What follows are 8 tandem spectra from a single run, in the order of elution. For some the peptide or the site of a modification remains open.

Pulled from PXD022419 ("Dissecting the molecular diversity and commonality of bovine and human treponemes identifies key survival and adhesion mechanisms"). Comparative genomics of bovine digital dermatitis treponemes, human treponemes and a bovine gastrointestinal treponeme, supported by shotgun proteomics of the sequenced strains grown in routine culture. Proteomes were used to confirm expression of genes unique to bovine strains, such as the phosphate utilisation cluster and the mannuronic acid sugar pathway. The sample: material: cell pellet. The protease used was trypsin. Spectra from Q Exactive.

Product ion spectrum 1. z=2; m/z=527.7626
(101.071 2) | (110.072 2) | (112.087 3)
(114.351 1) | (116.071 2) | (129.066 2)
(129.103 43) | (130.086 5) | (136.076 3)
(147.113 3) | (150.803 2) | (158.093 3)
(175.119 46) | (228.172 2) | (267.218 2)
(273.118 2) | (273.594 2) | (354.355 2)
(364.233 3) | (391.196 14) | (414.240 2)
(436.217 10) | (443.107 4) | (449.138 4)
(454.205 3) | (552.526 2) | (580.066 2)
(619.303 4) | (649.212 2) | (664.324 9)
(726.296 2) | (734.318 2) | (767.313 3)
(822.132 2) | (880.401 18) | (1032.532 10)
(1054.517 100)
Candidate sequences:
1. VKADIDTDR, carrying a sodium ion in place of a proton (+21.982 Da) at an undetermined site (prob. 0.90)
Neutral mass: 1053.511 Da
Peak labels: 112.087 (R-NH3 immonium) | 158.093 (y1-NH3) | 175.119 (y1) | 228.172 (b2) | 273.118 (y2-NH3) | 391.196 (y3) | 436.217 (b4) | 619.303 (y5) | 664.324 (b6) | 880.401 (b8) | 1054.517 (prec)

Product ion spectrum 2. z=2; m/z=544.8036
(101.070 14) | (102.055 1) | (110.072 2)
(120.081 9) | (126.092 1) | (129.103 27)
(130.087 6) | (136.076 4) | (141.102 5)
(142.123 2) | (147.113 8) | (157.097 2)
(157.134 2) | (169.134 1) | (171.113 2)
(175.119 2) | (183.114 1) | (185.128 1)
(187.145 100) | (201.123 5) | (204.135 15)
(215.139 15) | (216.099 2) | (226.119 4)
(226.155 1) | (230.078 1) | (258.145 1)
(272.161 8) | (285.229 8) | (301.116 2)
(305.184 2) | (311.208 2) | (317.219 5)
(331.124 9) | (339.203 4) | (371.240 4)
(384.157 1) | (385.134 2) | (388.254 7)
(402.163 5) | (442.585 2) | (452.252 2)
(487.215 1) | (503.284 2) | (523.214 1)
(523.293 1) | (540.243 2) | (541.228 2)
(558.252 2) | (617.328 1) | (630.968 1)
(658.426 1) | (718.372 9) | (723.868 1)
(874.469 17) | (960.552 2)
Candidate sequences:
1. TLGVTNN(+0.98)AIGK (prob. 0.95)
Calculated monoisotopic mass: 1087.5873 Da
Mass error: +4.9 ppm
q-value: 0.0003
Neutral mass: 1087.593 Da
Peak labels: 129.103 (y1-H2O) | 130.087 (y1-NH3) | 147.113 (y1) | 157.097 (int. GV) | 157.134 (int. AI-CO) | 171.113 (int. LG) | 183.114 (int. VT-H2O) | 185.128 (int. AI) | 187.145 (a2) | 201.123 (int. VT) | 204.135 (y2) | 215.139 (b2) | 216.099 (int. TN) | 230.078 (int. NN(+0.98)) | 258.145 (int. GVT) | 272.161 (b3) | 301.116 (int. NN(+0.98)A) | 317.219 (y3) | 331.124 (int. TNN(+0.98)) | 388.254 (y4) | 402.163 (int. TNN(+0.98)A) | 503.284 (y5) | 617.328 (y6) | 718.372 (y7) | 874.469 (y9)

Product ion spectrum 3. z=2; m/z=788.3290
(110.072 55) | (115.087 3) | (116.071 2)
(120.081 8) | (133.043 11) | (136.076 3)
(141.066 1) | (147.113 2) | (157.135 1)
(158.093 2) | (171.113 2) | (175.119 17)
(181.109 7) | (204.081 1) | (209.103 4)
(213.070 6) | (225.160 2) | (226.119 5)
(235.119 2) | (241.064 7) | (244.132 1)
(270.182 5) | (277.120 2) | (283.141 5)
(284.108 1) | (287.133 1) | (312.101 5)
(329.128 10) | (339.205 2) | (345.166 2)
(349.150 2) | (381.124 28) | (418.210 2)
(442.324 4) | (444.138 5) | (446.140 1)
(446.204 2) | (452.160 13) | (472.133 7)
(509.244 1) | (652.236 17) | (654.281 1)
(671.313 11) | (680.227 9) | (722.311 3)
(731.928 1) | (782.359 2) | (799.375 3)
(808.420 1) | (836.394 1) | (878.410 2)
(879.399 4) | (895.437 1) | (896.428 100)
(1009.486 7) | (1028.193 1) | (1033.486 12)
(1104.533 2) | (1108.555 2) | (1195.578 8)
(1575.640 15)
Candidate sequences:
1. C(+39.99)PAC(+57.02)AHPQGYFER (prob. 0.75)
Neutral mass: 1574.643 Da
Peak labels: 110.072 (H immonium) | 120.081 (F immonium) | 133.043 (C(cam) immonium) | 136.076 (Y immonium) | 158.093 (y1-NH3) | 175.119 (y1) | 181.109 (int. AH-CO) | 209.103 (int. AH) | 213.070 (a2) | 226.119 (int. PQ) | 235.119 (int. HP) | 241.064 (b2) | 277.120 (int. FE) | 283.141 (int. PQG) | 284.108 (a3) | 287.133 (y2-NH3) | 312.101 (b3) | 329.128 (int. PAC(+57.02)) | 349.150 (int. QGY) | 444.138 (a4) | 446.204 (int. PQGY) | 472.133 (b4) | 652.236 (a6) | 671.313 (y5) | 680.227 (b6) | 722.311 (int. PQGYFE) | 799.375 (y6) | 878.410 (y7-H2O) | 879.399 (y7-NH3) | 896.428 (y7) | 1033.486 (y8) | 1104.533 (y9) | 1575.640 (prec)

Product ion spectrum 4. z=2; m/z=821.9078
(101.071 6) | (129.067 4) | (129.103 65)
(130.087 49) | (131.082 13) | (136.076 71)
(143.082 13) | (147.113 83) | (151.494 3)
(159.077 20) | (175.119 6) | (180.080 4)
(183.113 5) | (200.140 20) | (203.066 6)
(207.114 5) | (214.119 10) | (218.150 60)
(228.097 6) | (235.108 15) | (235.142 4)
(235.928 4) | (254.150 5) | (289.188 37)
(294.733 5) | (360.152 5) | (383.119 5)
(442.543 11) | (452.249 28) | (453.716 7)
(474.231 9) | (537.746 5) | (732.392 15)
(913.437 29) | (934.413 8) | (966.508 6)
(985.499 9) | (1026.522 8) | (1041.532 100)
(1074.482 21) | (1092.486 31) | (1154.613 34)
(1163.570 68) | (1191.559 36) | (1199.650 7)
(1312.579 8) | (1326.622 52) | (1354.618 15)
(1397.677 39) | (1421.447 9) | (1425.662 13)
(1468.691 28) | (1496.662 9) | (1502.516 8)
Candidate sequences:
1. GTSDQLGGPVASVYAAK and a sodium ion in place of a proton (+21.982 Da), position not fixed by the fragments (prob. 0.90)
Neutral mass: 1641.801 Da
Peak labels: 101.071 (Q immonium) | 129.103 (y1-H2O) | 130.087 (y1-NH3) | 131.082 (a2) | 136.076 (Y immonium) | 143.082 (int. AA) | 147.113 (y1) | 159.077 (b2) | 200.140 (y2-H2O) | 207.114 (int. YA-CO) | 218.150 (y2) | 228.097 (b3-H2O) | 235.108 (int. YA) | 254.150 (int. GPV) | 289.188 (y3) | 383.119 (b4) | 452.249 (y4) | 934.413 (b10) | 1074.482 (b12-H2O) | 1092.486 (b12) | 1163.570 (a13) | 1191.559 (b13) | 1326.622 (a14) | 1354.618 (b14) | 1397.677 (y14) | 1425.662 (b15)

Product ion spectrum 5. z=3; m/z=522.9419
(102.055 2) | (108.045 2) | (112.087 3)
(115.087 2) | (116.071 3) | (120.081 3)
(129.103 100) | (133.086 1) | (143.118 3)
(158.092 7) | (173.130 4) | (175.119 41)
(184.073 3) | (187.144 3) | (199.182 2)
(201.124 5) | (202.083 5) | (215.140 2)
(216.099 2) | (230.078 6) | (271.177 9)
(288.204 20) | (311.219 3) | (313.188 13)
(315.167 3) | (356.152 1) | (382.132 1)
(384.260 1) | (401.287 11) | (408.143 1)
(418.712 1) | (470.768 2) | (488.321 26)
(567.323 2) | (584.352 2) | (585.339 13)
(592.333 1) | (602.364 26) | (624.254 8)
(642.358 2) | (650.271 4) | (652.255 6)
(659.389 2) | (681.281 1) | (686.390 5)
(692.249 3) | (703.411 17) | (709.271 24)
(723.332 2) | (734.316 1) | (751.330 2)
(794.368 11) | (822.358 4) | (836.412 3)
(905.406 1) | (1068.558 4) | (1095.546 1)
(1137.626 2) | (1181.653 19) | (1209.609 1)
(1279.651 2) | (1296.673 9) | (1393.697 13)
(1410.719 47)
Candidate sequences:
1. GVNDLETLTNSLLR plus a sodium ion in place of a proton (+21.982 Da), site not determined (prob. 0.90)
Neutral mass: 1565.804 Da
Peak labels: 112.087 (R-NH3 immonium) | 129.103 (a2) | 158.092 (y1-NH3) | 173.130 (int. SL-CO) | 175.119 (y1) | 184.073 (int. NS-H2O) | 187.144 (int. TL-CO) | 201.124 (int. SL) | 202.083 (int. NS) | 215.140 (int. TL) | 216.099 (int. TN) | 230.078 (int. ND) | 271.177 (y2-NH3) | 288.204 (y2) | 315.167 (int. NSL) | 384.260 (y3-NH3) | 401.287 (y3) | 488.321 (y4) | 584.352 (y5-H2O) | 585.339 (y5-NH3) | 602.364 (y5) | 650.271 (b6) | 686.390 (y6-NH3) | 703.411 (y6) | 723.332 (a7) | 751.330 (b7) | 1068.558 (y9) | 1181.653 (y10) | 1279.651 (y11-NH3) | 1296.673 (y11) | 1393.697 (y12-NH3) | 1410.719 (y12)

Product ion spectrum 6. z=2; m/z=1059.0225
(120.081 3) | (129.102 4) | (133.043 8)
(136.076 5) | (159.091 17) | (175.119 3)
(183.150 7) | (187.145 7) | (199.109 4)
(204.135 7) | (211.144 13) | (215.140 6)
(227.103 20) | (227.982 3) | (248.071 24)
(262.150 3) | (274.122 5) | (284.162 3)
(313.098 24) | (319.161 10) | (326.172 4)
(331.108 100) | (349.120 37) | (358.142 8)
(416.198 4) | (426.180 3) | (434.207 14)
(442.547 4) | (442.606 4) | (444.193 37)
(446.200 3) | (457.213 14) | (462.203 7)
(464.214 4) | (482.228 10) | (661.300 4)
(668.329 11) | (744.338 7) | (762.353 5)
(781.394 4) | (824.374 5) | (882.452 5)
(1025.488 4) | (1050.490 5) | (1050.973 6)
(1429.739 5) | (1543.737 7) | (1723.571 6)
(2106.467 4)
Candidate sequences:
1. C(+57.02)STIIPEMVGFTISVYN(+0.98)GK (prob. 0.98)
Calculated monoisotopic mass: 2116.0221 Da
Mass error: +4.0 ppm
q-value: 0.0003
Neutral mass: 2116.030 Da
Peak labels: 120.081 (F immonium) | 129.102 (y1-H2O) | 133.043 (a1) | 136.076 (Y immonium) | 183.150 (int. IP-CO) | 187.145 (int. TI-CO) | 199.109 (int. PE-CO) | 204.135 (y2) | 211.144 (int. IP) | 215.140 (int. TI) | 227.103 (int. PE) | 248.071 (b2) | 319.161 (y3) | 331.108 (b3-H2O) | 349.120 (b3) | 358.142 (int. PEM) | 434.207 (a4) | 444.193 (b4-H2O) | 457.213 (int. PEMV) | 462.203 (b4) | 464.214 (y4-H2O) | 482.228 (y4) | 661.300 (int. PEMVGF) | 668.329 (y6) | 882.452 (y8) | 1050.490 (prec-NH3(2+))

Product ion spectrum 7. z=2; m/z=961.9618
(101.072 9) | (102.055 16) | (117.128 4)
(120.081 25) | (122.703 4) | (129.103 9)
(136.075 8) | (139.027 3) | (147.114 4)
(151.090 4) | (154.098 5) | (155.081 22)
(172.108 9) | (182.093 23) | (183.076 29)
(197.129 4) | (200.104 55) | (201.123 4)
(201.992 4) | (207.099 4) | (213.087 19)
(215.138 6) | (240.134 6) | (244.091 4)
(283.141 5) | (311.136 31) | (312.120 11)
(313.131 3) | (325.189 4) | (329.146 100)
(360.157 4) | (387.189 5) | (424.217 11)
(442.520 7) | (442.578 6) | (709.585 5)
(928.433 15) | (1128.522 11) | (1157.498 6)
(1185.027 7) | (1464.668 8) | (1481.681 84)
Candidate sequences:
1. QAEIPGGLNDLNLPDFTS, carrying a sodium ion in place of a proton (+21.982 Da) at an undetermined site (prob. 0.30)
Neutral mass: 1921.909 Da
Peak labels: 101.072 (a1) | 102.055 (E immonium) | 120.081 (F immonium) | 155.081 (int. PG) | 172.108 (a2) | 182.093 (b2-H2O) | 183.076 (b2-NH3) | 200.104 (b2) | 207.099 (y2) | 311.136 (b3-H2O) | 312.120 (b3-NH3) | 325.189 (int. NLP) | 329.146 (b3) | 424.217 (b4-H2O) | 928.433 (y8) | 1157.498 (y10) | 1464.668 (y14-NH3) | 1481.681 (y14)

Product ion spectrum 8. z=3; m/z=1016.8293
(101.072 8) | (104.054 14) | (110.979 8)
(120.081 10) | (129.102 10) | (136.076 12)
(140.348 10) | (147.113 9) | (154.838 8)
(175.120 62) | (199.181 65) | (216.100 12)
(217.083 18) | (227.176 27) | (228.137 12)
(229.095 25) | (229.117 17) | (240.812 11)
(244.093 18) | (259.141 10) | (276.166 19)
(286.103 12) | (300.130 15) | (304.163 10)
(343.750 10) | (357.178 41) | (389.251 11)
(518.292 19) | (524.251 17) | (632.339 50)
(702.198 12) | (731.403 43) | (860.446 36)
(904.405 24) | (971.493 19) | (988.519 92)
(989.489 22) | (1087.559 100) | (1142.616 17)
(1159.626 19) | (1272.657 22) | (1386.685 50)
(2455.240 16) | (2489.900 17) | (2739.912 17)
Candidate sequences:
1. IITDSMNEMASGAVQ(+0.98)INNAVQEVNEITR (prob. 0.75)
2. IITDSMNEMASGAVQINNAVQEVNEITR as its M+1 isotope (prob. 0.10)
Deamidation and a 13C precursor both add about 1 Da.
Neutral mass: 3047.466 Da
Peak labels (top candidate): 101.072 (Q immonium) | 104.054 (M immonium) | 175.120 (y1) | 199.181 (a2) | 217.083 (int. TD) | 227.176 (b2) | 229.117 (int. VQ(+0.98)) | 244.093 (int. NE) | 259.141 (y2-NH3) | 276.166 (y2) | 300.130 (int. NNA) | 357.178 (int. Q(+0.98)IN) | 389.251 (y3) | 518.292 (y4) | 632.339 (y5) | 731.403 (y6) | 860.446 (y7) | 904.405 (b8) | 971.493 (y8-NH3) | 988.519 (y8) | 1087.559 (y9) | 1272.657 (y11) | 1386.685 (y12)